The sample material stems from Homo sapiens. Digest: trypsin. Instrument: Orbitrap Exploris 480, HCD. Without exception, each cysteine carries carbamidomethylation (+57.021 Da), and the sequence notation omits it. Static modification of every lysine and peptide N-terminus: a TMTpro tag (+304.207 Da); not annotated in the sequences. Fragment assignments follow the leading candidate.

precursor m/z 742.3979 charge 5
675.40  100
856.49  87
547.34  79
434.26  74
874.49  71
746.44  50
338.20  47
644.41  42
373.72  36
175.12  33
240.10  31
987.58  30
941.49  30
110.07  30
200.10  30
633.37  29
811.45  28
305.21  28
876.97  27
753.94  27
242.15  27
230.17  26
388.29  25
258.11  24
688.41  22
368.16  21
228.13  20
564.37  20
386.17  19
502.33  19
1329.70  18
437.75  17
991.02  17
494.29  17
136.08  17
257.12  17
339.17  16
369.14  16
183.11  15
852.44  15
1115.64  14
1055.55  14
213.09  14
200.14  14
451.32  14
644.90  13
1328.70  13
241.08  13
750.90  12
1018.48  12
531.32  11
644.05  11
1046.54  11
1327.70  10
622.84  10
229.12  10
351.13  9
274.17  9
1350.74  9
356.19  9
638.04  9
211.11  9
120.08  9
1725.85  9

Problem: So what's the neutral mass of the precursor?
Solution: 3706.953 Da, where the mass equals 5 times (m/z − 1.00728).

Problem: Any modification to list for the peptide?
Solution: Nope.

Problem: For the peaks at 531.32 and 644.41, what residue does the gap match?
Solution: The gap comes to 113.09. The residue that fits is leucine or isoleucine (L/I), residue mass 113.08.

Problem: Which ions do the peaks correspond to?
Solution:
y1 +R 175.12
y5 531.32
y6 +L 644.41
y8 +PD 856.49
y9 2+ +K 644.90
y10 2+ +S 688.41
y11 2+ +M 753.94
y12 2+ +D 811.45
y13 2+ +M 876.97
y14 2+ +E 941.49
y15 2+ +V 991.02
b1 +E 434.26
b2 +L 547.34
b3 +Q 675.40
b4 +A 746.44
b5 +Q 874.49
b6 +L 987.58
b7 +Q 1115.64
y16-NH3 2+ 1046.54
int. QA 200.10
int. QV-CO 200.14
int. VE-H2O 211.11
int. PD 213.09
int. QV 228.13
int. VE 229.12
int. QE-H2O 240.10
int. LQ 242.15
int. QQ 257.12
int. QE 258.11
int. QQV 356.19
int. QEQ-H2O 368.16
int. QEQ 386.17
intact tag 305.21

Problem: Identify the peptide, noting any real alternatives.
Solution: ELQAQLQEQQVQVEMDMSKPDLTAALR
Confidence: 99%